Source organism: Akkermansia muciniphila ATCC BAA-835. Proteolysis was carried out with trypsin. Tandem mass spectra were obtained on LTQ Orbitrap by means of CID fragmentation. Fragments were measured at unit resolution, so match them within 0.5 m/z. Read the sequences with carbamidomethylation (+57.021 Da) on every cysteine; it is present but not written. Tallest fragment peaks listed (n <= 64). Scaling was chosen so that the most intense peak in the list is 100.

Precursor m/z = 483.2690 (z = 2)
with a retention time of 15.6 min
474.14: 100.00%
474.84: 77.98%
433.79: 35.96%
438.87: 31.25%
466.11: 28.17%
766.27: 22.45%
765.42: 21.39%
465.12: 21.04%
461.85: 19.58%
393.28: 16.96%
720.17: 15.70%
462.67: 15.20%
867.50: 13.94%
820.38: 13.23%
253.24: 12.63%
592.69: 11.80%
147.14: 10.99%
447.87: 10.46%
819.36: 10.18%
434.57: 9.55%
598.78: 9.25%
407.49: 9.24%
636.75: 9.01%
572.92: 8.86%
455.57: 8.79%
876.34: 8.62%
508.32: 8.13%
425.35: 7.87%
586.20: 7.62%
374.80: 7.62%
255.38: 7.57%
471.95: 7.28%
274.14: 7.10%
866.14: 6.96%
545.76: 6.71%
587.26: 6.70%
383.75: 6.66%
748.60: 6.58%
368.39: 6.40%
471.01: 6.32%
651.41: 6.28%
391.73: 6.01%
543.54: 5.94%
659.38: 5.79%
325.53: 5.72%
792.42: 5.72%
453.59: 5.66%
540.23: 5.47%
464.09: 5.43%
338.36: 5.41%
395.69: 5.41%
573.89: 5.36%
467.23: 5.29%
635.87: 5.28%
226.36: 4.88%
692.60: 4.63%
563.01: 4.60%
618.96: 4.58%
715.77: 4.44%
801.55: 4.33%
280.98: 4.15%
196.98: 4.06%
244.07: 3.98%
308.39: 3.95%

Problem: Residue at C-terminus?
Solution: K, that is, lysine.

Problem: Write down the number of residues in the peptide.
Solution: It contains 8 residues.

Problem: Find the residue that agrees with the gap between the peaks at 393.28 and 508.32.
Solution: They sit 115.04 apart, and that matches aspartate (D) (residue mass 115.03).

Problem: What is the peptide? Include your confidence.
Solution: VTEKDFVK
Certainty: high
Other contenders: none in contention

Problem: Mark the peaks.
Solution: 474.14: precursor-H2O²⁺, 433.79: y7²⁺, 765.42: y6, 393.28: y3, 720.17: b6, 147.14: y1, 819.36: b7, 508.32: y4, 801.55: b7-H2O

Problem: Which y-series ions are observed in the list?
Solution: y1, y3, y4, y6 and y7.

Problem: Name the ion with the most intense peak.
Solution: The ion precursor-H2O²⁺ gives the peak at m/z 474.14; it corresponds to the whole peptide after loss of water.

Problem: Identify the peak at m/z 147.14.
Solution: For m/z 147.14, the assignment is y1: the last residue (K), charge 1+.

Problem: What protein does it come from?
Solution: Pseudouridine synthase (Amuc_0242, B2UMD6), residues 54 to 61.